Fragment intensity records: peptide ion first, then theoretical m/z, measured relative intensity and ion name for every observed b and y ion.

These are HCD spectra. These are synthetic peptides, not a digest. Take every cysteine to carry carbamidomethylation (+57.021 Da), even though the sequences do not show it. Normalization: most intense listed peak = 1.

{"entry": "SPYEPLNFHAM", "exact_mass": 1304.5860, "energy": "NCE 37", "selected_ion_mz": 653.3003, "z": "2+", "peaks": [[150.0583,0.090,"y1"],[185.0921,1.000,"b2"],[221.0954,0.050,"y2"],[348.1554,0.580,"b3"],[358.1544,0.980,"y3"],[477.1980,0.270,"b4"],[505.2228,0.240,"y4"],[619.2657,0.310,"y5"],[732.3497,0.120,"y6"],[829.4025,0.900,"y7"],[948.4462,0.060,"b8"],[958.4451,0.140,"y8"],[1121.5084,0.090,"y9"]]}

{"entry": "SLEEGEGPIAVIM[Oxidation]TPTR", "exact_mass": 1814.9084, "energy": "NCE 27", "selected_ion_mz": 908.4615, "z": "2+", "peaks": [[175.1190,0.090,"y1"],[201.1234,0.240,"b2"],[330.1660,0.220,"b3"],[373.2194,0.240,"y3"],[459.2086,0.140,"b4"],[474.2671,0.210,"y4"],[516.2300,0.100,"b5"],[557.8181,0.100,"y10++"],[586.3288,0.070,"y11++"],[621.3025,0.290,"y5"],[645.2726,0.160,"b6"],[650.8501,0.020,"y12++"],[679.3608,0.060,"y13++"],[702.2941,0.140,"b7"],[734.3865,0.710,"y6"],[743.8821,0.100,"y14++"],[799.3469,0.070,"b8"],[808.4034,0.080,"y15++"],[833.4550,0.550,"y7"],[904.4921,0.910,"y8"],[912.4309,0.170,"b9"],[983.4680,0.130,"b10"],[1017.5761,0.160,"y9"],[1082.5364,0.100,"b11"],[1114.6289,0.770,"y10"],[1171.6504,1.000,"y11"],[1195.6205,0.030,"b12"],[1300.6930,0.170,"y12"],[1342.6559,0.030,"b13"],[1357.7144,0.330,"y13"],[1443.7036,0.010,"b14"],[1486.7570,0.090,"y14"],[1615.7996,0.030,"y15"]]}

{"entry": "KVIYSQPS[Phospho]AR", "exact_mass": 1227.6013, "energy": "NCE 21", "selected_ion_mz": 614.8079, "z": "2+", "peaks": [[175.1190,0.100,"y1"],[228.1707,0.270,"b2"],[246.1561,0.310,"y2"],[341.2547,0.390,"b3"],[492.2335,1.000,"b8++"],[501.2262,0.160,"y8++"],[504.3181,0.270,"b4"],[510.2072,0.540,"y4"],[591.3501,0.080,"b5"],[638.2657,0.090,"y5"],[719.4086,0.500,"b6"],[725.2978,0.320,"y6"],[888.3611,0.600,"y7"],[983.4598,0.080,"b8"],[1001.4452,0.860,"y8"],[1100.5135,0.340,"y9"]]}

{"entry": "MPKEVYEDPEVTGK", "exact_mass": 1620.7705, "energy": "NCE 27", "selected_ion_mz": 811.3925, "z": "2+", "peaks": [[147.1128,0.060,"y1"],[204.1343,0.180,"y2"],[229.1005,0.120,"b2"],[305.1819,0.430,"y3"],[357.1955,0.230,"b3"],[404.2504,0.150,"y4"],[486.2381,0.370,"b4"],[533.2930,0.020,"y5"],[585.3065,0.380,"b5"],[609.7710,0.040,"b10++"],[630.3457,1.000,"y6"],[659.3052,0.030,"b11++"],[697.3459,0.970,"y12++"],[709.8290,0.020,"b12++"],[745.3727,0.180,"y7"],[745.8723,0.710,"y13++"],[748.3698,0.170,"b6"],[874.4153,0.230,"y8"],[877.4124,0.120,"b7"],[992.4393,0.560,"b8"],[1037.4786,0.680,"y9"],[1136.5470,0.430,"y10"],[1218.5347,0.080,"b10"],[1265.5896,0.430,"y11"],[1317.6031,0.200,"b11"],[1393.6846,0.140,"y12"],[1418.6508,0.080,"b12"],[1475.6722,0.030,"b13"],[1490.7373,0.040,"y13"]]}

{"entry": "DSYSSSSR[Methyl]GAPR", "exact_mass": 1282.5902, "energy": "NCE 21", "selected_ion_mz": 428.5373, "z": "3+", "peaks": [[203.0663,0.120,"b2"],[366.1296,0.020,"b3"],[372.7092,0.060,"y7++"],[416.2252,0.270,"y8++"],[453.1616,0.010,"b4"],[459.7412,1.000,"y9++"],[541.2729,0.950,"y10++"],[584.7889,0.050,"y11++"]]}

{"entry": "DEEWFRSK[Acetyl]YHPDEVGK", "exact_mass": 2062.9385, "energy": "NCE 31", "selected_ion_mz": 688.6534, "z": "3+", "peaks": [[147.1128,0.210,"y1"],[204.1343,0.360,"y2"],[245.0768,0.410,"b2"],[303.2027,0.180,"y3"],[322.6661,0.090,"y6++"],[374.1194,0.180,"b3"],[391.1956,0.100,"y7++"],[432.2453,0.100,"y4"],[547.2722,0.060,"y5"],[560.1987,0.060,"b4"],[601.2960,0.060,"y10++"],[644.3250,1.000,"y6"],[679.3466,0.140,"y11++"],[710.8177,0.320,"b10++"],[752.8808,0.380,"y12++"],[759.3441,0.130,"b11++"],[781.3839,0.140,"y7"],[816.8575,0.510,"b12++"],[845.9205,0.510,"y13++"],[863.3682,0.030,"b6"],[881.3788,0.860,"b13++"],[910.4418,0.550,"y14++"],[930.9130,0.270,"b14++"],[944.4472,0.070,"y8"],[959.4238,0.440,"b15++"],[1120.5059,0.170,"b8"],[1283.5691,0.380,"b9"],[1420.6281,0.230,"b10"]]}

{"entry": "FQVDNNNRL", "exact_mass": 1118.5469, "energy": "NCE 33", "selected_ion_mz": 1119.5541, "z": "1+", "peaks": [[276.1343,0.140,"b2"],[288.2030,0.040,"y2"],[375.2027,0.040,"b3"],[402.2459,0.060,"y3"],[516.2889,0.040,"y4"],[604.2725,0.020,"b5"],[630.3318,1.000,"y5"],[718.3155,0.030,"b6"],[745.3588,0.040,"y6"],[844.4272,0.030,"y7"],[988.4595,0.110,"b8"]]}

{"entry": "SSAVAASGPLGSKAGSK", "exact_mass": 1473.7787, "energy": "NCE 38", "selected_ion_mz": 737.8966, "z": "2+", "peaks": [[147.1128,0.087,"y1"],[175.0713,0.152,"b2"],[234.1448,0.043,"y2"],[246.1084,1.000,"b3"],[291.1663,0.152,"y3"],[345.1768,0.457,"b4"],[362.2034,0.304,"y4"],[416.2140,0.217,"b5"],[422.7480,0.109,"y9++"],[451.2587,0.087,"y10++"],[487.2511,0.065,"b6"],[490.2984,0.304,"y5"],[494.7747,0.087,"y11++"],[530.2933,0.065,"y12++"],[565.8118,0.087,"y13++"],[577.3304,0.283,"y6"],[634.3519,0.717,"y7"],[747.4359,0.109,"y8"],[844.4887,0.609,"y9"],[901.5101,0.761,"y10"],[988.5422,1.000,"y11"],[1059.5793,0.783,"y12"],[1113.5898,0.065,"b13"],[1130.6165,0.891,"y13"],[1229.6848,0.065,"y14"]]}

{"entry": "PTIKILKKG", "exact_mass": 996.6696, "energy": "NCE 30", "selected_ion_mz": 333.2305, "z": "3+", "peaks": [[199.1077,0.450,"b2"],[204.1343,1.000,"y2"],[223.1603,0.080,"y4++"],[277.1891,0.120,"b5++"],[279.7023,0.100,"y5++"],[312.1918,0.140,"b3"],[332.2292,0.670,"y3"],[343.7498,0.320,"y6++"],[400.2918,0.160,"y7++"],[440.2867,0.110,"b4"],[445.3133,0.470,"y4"],[450.8157,0.370,"y8++"],[558.3973,0.390,"y5"],[686.4923,0.550,"y6"]]}

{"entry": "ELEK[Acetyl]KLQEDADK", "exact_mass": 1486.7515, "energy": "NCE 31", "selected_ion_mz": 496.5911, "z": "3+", "peaks": [[147.1128,0.410,"y1"],[243.1339,0.080,"b2"],[262.1397,0.280,"y2"],[333.1768,0.460,"y3"],[409.6982,0.020,"y7++"],[448.2038,0.400,"y4"],[473.7456,0.690,"y8++"],[558.7984,1.000,"y9++"],[577.2464,0.570,"y5"],[623.3197,0.490,"y10++"],[679.8618,0.090,"y11++"],[705.3050,0.360,"y6"],[818.3890,0.590,"y7"],[946.4840,0.210,"y8"]]}